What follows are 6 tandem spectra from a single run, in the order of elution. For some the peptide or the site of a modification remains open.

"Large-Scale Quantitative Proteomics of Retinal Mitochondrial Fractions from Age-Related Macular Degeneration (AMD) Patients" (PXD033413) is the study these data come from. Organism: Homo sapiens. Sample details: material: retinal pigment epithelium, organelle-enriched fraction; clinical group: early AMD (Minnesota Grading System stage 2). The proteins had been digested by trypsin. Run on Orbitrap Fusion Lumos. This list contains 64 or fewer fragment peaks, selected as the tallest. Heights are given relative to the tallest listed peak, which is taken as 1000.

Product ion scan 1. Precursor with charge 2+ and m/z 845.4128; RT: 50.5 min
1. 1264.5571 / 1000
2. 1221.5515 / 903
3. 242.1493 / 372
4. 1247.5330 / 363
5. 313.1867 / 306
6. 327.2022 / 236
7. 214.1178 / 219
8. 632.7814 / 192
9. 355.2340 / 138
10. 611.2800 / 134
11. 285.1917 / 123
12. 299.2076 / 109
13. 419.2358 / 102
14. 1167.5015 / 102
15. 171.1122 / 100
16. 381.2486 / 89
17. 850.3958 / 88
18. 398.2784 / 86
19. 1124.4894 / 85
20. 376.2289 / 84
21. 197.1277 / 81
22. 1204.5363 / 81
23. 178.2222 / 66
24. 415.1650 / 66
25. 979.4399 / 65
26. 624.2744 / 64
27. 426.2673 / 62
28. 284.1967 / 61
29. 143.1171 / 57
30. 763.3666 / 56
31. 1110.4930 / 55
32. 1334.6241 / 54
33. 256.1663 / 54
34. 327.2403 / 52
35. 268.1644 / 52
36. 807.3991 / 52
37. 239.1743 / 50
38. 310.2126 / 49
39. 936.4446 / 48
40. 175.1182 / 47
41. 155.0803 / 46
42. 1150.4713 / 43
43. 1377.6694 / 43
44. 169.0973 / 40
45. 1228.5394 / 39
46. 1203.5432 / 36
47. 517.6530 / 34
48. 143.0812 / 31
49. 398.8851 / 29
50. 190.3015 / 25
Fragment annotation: y1 (175.1182), y3 (419.2358), y6 (763.3666), y7 (850.3958), y8 (979.4399), y9 (1110.4930), y10 (1167.5015), y11 (1264.5571), y11(2+) (632.7814), b2 (171.1122), b3 (242.1493), b4 (313.1867), b5 (426.2673), y10-17 (1150.4713), y11-17 (1247.5330), y11-17(2+) (624.2744), a2 (143.1171), a4 (285.1917), internal AA (143.0812), internal PG (155.0803), internal AAA (214.1178), internal AAL (256.1663), internal LPG (268.1644), internal AAAL (327.2022), internal PGME (415.1650)
Putative peptide: VAAALPGMESTQDR(+0.98)SR (prob. 85%)
Modifications: citrullination on R14
Theoretical neutral mass: 1688.8152 Da
Organism: Homo sapiens

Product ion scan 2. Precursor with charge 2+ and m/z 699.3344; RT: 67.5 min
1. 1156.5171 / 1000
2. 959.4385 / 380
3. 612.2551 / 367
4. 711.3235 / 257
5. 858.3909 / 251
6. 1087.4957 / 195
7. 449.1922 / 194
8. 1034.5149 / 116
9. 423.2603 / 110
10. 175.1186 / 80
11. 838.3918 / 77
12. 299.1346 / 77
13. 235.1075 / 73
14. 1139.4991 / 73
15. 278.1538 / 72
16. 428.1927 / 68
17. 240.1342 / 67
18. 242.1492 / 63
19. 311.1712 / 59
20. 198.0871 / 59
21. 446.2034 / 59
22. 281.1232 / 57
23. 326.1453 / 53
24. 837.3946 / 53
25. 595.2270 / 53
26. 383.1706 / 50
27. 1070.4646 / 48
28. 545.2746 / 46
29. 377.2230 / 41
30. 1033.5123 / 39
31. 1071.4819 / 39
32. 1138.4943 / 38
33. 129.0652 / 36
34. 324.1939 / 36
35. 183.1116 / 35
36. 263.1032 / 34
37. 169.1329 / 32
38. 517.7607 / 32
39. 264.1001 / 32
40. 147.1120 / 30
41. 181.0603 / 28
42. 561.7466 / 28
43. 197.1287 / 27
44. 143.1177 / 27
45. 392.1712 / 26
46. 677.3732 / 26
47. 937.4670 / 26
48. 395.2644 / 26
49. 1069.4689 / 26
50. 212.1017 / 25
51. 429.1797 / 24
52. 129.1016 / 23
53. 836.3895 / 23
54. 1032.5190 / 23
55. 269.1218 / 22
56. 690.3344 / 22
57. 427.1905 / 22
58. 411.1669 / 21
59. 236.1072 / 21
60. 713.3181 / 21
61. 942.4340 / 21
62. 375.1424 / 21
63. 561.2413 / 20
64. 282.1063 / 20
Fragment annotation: y1 (175.1186), y9 (959.4385), y10 (1087.4957), y11 (1156.5171), b3 (242.1492), b4 (311.1712), y10-17 (1070.4646), y11-17 (1139.4991), a2 (143.1177), precursor-18(2+) (690.3344), internal S(-18.01)Q (198.0871), internal VAS(-18.01) (240.1342), internal AS(-18.01)Q (269.1218)
Putative peptide: AVAS(-18.01)QPDSVDAAER (prob. 40%)

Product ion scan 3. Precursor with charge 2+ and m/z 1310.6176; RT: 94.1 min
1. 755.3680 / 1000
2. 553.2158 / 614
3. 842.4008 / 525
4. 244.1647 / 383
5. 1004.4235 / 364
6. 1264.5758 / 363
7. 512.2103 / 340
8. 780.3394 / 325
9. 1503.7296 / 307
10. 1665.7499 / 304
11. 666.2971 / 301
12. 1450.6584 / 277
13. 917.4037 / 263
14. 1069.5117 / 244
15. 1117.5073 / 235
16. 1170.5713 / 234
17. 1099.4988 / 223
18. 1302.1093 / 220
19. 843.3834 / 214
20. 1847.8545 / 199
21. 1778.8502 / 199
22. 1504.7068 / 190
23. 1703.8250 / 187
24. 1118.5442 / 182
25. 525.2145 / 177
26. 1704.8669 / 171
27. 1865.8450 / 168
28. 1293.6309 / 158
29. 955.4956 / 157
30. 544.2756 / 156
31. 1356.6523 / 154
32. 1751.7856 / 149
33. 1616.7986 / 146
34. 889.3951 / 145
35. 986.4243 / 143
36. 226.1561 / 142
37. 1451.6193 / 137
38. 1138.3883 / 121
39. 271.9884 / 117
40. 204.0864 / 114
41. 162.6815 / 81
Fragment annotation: y2 (244.1647), y6 (544.2756), y8 (755.3680), y9 (842.4008), y10 (955.4956), y11 (1069.5117), y12 (1170.5713), y13 (1356.6523), y14 (1503.7296), y15 (1616.7986), y16 (1703.8250), b6 (553.2158), b7 (666.2971), b8 (780.3394), b9 (917.4037), b10 (1004.4235), b11 (1117.5073), b12 (1264.5758), b13 (1450.6584), b15 (1665.7499), b16 (1778.8502), b17 (1865.8450), y2-18 (226.1561), b10-18 (986.4243), b11-18 (1099.4988), b17-18 (1847.8545), precursor-17(2+) (1302.1093), internal PNGGGE (512.2103)
Putative peptide: FN(-17.03)GGGHINHSIFWTNLSPNGGGEPK (prob. 65%)

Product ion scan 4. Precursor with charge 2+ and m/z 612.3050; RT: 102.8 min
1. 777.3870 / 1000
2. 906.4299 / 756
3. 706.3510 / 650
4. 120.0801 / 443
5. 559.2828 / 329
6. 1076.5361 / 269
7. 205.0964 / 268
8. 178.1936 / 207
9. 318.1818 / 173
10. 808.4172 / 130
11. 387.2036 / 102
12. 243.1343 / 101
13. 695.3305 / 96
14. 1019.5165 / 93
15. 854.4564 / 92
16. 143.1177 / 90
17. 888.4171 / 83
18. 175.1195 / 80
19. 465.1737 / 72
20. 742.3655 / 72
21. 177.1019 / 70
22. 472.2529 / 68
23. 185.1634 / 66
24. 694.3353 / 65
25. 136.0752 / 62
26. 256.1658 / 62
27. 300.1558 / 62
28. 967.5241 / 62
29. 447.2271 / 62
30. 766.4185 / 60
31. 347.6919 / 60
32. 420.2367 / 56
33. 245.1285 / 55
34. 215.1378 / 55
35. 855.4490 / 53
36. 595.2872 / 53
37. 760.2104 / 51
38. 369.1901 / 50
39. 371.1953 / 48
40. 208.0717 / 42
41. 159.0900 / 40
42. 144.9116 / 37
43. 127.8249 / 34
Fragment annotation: y1 (175.1195), y4 (472.2529), y5 (559.2828), y6 (706.3510), y7 (777.3870), y8 (906.4299), y9 (1019.5165), y10 (1076.5361), b2 (205.0964), b3 (318.1818), b4 (447.2271), y8-18 (888.4171), a2 (177.1019), internal LE-28 (215.1378), internal LE (243.1343), internal GLE (300.1558), internal GLEA (371.1953), Imm-F (120.0801)
Putative peptide: FGLEAFSD(-18.01)SLR (prob. 50%) / FGLEAFSDS(-18.01)LR (prob. 35%)
Organism: Homo sapiens

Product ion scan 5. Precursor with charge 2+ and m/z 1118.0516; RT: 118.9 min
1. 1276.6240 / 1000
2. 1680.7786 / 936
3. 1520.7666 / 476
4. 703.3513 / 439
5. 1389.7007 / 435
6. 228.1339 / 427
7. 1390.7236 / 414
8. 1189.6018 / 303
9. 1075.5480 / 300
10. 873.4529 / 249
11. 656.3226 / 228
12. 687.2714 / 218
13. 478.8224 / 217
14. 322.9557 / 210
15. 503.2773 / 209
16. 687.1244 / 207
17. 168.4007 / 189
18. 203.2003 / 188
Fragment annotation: y4 (503.2773), y6 (703.3513), y8 (873.4529), y10 (1075.5480), y11 (1189.6018), y12 (1276.6240), y13 (1389.7007), y14 (1520.7666), y15 (1680.7786)
Putative peptide: VQ(+0.98)RAVC(+57.02)MLSNTTAVAEAWAR (prob. 90%)
Modifications: deamidation on Q2 and carbamidomethylation on C6
Theoretical neutral mass: 2234.0936 Da
Organism: Homo sapiens

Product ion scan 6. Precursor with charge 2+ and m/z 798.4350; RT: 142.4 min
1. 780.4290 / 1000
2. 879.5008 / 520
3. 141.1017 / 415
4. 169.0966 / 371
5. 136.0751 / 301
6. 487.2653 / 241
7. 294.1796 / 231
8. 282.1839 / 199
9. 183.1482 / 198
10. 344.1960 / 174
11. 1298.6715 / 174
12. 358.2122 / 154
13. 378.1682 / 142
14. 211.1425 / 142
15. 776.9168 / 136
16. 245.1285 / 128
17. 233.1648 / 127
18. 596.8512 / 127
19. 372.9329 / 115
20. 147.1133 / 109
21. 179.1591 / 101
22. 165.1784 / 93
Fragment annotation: y1 (147.1133), y2 (294.1796), y6 (780.4290), y7 (879.5008), b2 (169.0966), b3 (282.1839), a2 (141.1017), internal PI-28 (183.1482), internal PI (211.1425), internal PF (245.1285), internal VPF (344.1960), internal PIF (358.2122)
Putative peptide: APIFMRVPFLEFK as its M+1 isotope (prob. 90%)
Modifications: none
Theoretical neutral mass: 1593.8741 Da